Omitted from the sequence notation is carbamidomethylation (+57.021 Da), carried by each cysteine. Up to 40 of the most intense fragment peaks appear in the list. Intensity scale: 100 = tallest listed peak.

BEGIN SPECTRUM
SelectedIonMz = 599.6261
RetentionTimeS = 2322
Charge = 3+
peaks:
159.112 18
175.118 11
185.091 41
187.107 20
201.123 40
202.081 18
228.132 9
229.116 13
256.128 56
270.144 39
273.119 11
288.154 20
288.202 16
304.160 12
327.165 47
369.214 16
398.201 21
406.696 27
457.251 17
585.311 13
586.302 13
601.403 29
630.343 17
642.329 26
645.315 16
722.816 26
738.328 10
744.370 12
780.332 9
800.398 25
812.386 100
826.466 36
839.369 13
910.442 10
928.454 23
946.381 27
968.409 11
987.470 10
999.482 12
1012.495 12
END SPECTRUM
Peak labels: 175.118 y1+ +R; 457.251 y5+; 585.311 y7+ +GA; 642.329 y8+ +G; 800.398 y10+ +GT; 928.454 y12+ +GA; 185.091 b2+ +(+42.01)-AA; 256.128 b3+ +A; 327.165 b4+ +A; 398.201 b5+ +A; 910.442 y12-H2O+; 228.132 a3+; 273.119 int SGAG
Match: (+42.01)-AAAAASGAGGAAGAGTGGAGPAGR (probable)
Precursor mass error: +0.2 ppm
Intensity explained: 34%
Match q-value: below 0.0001
Order not shown by the fragments: A1-A2, S6-A12, G13-A14, G15-T16, G18-A19, G20-G23

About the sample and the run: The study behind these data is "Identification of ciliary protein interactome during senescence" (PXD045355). Organism(s): Homo sapiens. Sample conditions: strain: RPTEC/TERT1; material: renal proximal tubular epithelial cells; genotype: APEX2 only; extract: streptavidin enrichment of biotinylated proteins. Proteolysis was carried out with trypsin. MS instrument: Q Exactive.